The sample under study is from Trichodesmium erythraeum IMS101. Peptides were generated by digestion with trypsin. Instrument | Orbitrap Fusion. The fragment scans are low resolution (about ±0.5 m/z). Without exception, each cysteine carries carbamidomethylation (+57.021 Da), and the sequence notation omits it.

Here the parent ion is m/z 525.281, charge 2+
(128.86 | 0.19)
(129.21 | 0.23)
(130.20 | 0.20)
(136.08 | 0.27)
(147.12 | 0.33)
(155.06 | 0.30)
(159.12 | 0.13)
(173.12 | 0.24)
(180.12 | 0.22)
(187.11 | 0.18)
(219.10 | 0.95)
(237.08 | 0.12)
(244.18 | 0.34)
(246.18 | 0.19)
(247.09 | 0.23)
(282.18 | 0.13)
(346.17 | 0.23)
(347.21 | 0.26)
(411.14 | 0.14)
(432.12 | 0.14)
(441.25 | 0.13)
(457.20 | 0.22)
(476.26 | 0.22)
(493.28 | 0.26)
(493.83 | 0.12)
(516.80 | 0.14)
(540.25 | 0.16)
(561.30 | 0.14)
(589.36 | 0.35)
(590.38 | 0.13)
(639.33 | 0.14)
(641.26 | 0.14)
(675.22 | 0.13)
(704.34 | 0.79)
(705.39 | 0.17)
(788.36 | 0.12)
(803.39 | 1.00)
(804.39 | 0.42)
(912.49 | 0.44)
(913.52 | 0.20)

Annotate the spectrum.
147.12: y1, 246.18: y2, 347.21: y3, 476.26: y4, 589.36: y5, 704.34: y6, 803.39: y7, 247.09: b2, 346.17: b3, 219.10: a2, 590.38: y5 iso1, 705.39: y6 iso1

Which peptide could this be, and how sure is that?
M(+15.99)VVDIETVK
Confidence: 99%